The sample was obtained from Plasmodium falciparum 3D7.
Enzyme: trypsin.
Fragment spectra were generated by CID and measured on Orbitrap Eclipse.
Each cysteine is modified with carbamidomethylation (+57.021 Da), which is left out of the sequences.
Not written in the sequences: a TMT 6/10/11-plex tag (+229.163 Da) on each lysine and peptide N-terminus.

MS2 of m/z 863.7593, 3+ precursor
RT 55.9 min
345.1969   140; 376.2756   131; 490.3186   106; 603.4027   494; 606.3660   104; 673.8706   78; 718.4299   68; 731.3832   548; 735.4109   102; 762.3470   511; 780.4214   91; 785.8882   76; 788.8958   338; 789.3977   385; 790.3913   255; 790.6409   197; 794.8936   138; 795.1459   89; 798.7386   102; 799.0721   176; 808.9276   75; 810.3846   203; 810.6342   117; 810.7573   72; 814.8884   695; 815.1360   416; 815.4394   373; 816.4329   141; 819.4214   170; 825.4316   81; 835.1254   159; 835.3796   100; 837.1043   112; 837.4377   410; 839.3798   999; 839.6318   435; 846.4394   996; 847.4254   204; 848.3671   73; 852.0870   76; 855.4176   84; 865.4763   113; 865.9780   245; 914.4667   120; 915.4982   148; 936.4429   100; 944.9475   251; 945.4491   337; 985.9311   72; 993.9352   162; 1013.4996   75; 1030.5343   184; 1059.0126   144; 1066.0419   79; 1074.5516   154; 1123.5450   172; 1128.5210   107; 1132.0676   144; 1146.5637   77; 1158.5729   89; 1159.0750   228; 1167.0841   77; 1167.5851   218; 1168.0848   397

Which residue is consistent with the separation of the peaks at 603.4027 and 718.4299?
The observed gap, 115.0272, agrees with the residue mass of aspartate (D), 115.0269.

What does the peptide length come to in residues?
16 residues.

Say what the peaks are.
731.3832: b9++
762.3470: b5
603.4027: y3
789.3977: b10++ isotope
815.4394: y5-NH3
788.8958: b10++
945.4491: b13-H3PO4++ isotope
944.9475: b13-H3PO4++
1030.5343: y7-H3PO4
993.9352: b13++
345.1969: b1
376.2756: y1
914.4667: y11++
865.4763: y11-H3PO4++
1128.5210: y7
490.3186: y2
673.8706: b8++
718.4299: y4

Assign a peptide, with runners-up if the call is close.
DSTNDLNKDDT(+79.97)NDLNK
Assignment confidence: confident, 99%

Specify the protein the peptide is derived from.
Uncharacterized protein (PF3D7_0313000, O77363), residues 47 to 62.

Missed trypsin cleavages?
n = 1; after K8.